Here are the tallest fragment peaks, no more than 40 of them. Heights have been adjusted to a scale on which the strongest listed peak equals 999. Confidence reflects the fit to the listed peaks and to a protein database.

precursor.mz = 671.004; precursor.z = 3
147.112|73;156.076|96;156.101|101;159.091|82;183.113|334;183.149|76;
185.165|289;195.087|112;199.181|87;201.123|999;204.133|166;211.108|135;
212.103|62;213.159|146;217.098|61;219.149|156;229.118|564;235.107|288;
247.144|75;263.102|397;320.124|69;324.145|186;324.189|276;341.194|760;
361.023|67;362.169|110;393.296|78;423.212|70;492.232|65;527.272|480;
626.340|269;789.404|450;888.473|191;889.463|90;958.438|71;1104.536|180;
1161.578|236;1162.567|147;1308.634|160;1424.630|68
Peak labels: 147.112 [y1] | 204.133 [y2] | 341.194 [y3] | 527.272 [y4] | 626.340 [y5] | 789.404 [y6] | 888.473 [y7] | 1104.536 [y9] | 1161.578 [y10] | 1308.634 [y11] | 229.118 [b2] | 211.108 [b2-H2O] | 324.189 [b3-H2O] | 201.123 [a2] | 185.165 [internal VL-CO] | 195.087 [internal HG] | 213.159 [internal VL] | 219.149 [internal VF-CO] | 235.107 [internal FD-CO] | 247.144 [internal VF] | 263.102 [internal FD] | 320.124 [internal DFG] | 324.145 [internal WH] | 362.169 [internal VFD] | 423.212 [internal VWH] | 159.091 [Imm-W]
Best candidate: EVLVFDFGSEVYVWHGK
Match confidence: very strong
PTMs: none | Chemical formula: C97H135N21O26 | Monoisotopic mass: 2009.9887 Da | Backbone bonds with an ion: 11 of 16 | Precursor neutral mass: 2009.990 Da | Order taken from the database: E1-V2, L3-D6, S9-E10

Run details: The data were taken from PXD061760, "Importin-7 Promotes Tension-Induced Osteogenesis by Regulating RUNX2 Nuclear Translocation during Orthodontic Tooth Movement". The sample was taken from Rattus norvegicus. Recorded for this sample: material: bone marrow mesenchymal stem cells (lysate); pull-down: IgG control; extract: immunoprecipitate. Digestion enzyme: trypsin. Measurements were performed with Q Exactive as the instrument. Where isotope peaks gave a fragment's charge, it was converted to its singly charged m/z.